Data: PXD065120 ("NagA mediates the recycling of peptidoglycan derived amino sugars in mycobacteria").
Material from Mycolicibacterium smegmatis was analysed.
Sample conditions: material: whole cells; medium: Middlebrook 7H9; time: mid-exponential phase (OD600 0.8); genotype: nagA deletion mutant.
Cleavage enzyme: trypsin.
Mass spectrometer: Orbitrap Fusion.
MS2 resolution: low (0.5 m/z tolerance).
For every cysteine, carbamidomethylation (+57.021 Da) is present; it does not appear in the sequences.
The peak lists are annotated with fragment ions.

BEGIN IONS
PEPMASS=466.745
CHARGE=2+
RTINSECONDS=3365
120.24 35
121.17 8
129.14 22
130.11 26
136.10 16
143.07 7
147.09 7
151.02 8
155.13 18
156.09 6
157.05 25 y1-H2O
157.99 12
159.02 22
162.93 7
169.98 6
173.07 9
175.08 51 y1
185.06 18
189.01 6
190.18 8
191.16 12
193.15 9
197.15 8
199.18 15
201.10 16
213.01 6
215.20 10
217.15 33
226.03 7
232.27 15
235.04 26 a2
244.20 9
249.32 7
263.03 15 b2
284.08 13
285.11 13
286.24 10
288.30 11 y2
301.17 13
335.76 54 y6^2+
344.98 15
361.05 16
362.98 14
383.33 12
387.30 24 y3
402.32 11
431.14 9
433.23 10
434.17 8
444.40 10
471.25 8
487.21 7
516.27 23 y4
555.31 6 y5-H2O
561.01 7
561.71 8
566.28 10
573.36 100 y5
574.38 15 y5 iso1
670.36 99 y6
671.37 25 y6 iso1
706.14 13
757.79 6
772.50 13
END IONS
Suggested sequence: FDPGEVLR - 99%
Explained intensity: 44%
Bond coverage: 6 of 7
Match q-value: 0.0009
Neutral mass: 931.475 Da
Order not shown by the fragments: F1-D2